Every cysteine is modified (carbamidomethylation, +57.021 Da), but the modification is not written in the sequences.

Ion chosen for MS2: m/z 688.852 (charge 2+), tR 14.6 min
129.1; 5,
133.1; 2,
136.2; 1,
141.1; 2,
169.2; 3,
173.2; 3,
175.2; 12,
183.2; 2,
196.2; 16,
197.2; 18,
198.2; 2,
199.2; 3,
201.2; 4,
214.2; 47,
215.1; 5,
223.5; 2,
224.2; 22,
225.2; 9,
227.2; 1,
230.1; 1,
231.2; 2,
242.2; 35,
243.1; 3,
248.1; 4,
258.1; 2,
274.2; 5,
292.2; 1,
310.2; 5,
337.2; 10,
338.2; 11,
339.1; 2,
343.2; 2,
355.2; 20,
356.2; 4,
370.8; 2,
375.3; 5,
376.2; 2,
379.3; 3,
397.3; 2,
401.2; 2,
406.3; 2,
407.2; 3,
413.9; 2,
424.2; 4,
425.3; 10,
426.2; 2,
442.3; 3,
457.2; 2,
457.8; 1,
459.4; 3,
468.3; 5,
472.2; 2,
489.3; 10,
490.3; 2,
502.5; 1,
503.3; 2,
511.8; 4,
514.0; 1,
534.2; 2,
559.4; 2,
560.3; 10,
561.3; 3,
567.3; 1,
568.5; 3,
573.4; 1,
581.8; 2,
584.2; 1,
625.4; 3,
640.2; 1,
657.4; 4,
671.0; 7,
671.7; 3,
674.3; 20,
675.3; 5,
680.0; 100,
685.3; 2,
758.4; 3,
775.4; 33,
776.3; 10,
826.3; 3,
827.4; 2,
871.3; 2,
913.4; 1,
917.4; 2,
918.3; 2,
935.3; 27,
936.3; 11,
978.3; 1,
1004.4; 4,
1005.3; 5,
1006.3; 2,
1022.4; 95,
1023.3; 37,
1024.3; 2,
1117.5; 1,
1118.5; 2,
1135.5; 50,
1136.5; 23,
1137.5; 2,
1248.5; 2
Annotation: 680.0 precursor-H2O 2+, 1022.4 y9, 1135.5 y10, 214.2 a2, 1023.3 y9 13C, 242.2 b2, 775.4 y7, 935.3 y8, 1136.5 y10 13C, 224.2 b2-H2O, 355.2 b3, 674.3 y6, 175.2 y1, 338.2 b3-NH3, 936.3 y8 13C, 425.3 b4-NH3, 337.2 b3-H2O, 776.3 y7 13C, 489.3 y4, 560.3 y5, 1005.3 y9-NH3, 375.3 y3, 468.3 y8 2+, 274.2 y2, 511.8 y9 2+, 1004.4 y9-H2O, 356.2 b3 13C, 424.2 b4-H2O, 758.4 y7-NH3, 561.3 y5 13C, 442.3 b4, 917.4 y8-H2O, 1118.5 y10-NH3, 472.2 y4-NH3, 1006.3 y9-NH3 13C, 426.2 b4-NH3 13C, 490.3 y4 13C
Best hit: QLISCTNANTVR
How sure: 99%
Monoisotopic mass: 1375.6878 Da | Share of listed intensity explained: 78% | Observed mass: 1375.689 Da | Residues whose order the peaks leave open: Q1-L2

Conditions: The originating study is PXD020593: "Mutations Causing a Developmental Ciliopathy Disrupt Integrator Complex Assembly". Species in the dataset: Drosophila melanogaster and Homo sapiens. Protease: trypsin. The instrument used was Orbitrap Fusion. MS2 resolution: low (0.5 m/z tolerance).